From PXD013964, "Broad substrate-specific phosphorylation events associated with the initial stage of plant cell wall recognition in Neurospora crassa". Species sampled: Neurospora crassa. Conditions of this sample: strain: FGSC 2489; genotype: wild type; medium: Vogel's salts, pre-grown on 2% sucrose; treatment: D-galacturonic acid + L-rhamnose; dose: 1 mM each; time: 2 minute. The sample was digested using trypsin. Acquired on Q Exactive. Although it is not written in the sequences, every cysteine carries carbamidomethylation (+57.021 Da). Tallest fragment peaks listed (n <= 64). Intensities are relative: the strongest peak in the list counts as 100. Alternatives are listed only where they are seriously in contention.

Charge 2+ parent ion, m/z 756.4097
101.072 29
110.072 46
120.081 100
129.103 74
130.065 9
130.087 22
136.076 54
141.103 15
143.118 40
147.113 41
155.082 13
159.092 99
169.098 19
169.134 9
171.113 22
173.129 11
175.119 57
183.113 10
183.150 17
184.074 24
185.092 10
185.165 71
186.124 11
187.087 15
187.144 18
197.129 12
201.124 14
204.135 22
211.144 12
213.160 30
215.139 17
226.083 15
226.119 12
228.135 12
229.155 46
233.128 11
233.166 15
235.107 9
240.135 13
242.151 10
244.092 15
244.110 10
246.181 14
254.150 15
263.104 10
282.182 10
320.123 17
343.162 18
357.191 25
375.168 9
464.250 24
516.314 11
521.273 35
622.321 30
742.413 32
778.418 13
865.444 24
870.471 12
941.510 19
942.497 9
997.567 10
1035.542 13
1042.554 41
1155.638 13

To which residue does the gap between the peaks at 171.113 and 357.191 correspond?
The residue matching the gap of 186.078 is tryptophan (W), residue mass 186.079.

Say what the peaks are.
ion	m/z
y1	175.119
y4	516.314
y6	742.413
y7	870.471
y8	941.510
y9	1042.554
y10	1155.638
b2	171.113
b3	357.191
a2	143.118
immonium Q	101.072
immonium W	159.092

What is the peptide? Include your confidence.
LGWITAQPELIDR
Certainty: very likely, 90%
Next best: none close

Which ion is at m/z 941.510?
m/z 941.510 is labelled y8, which refers to the last 8 residues (AQPELIDR), charge 1+.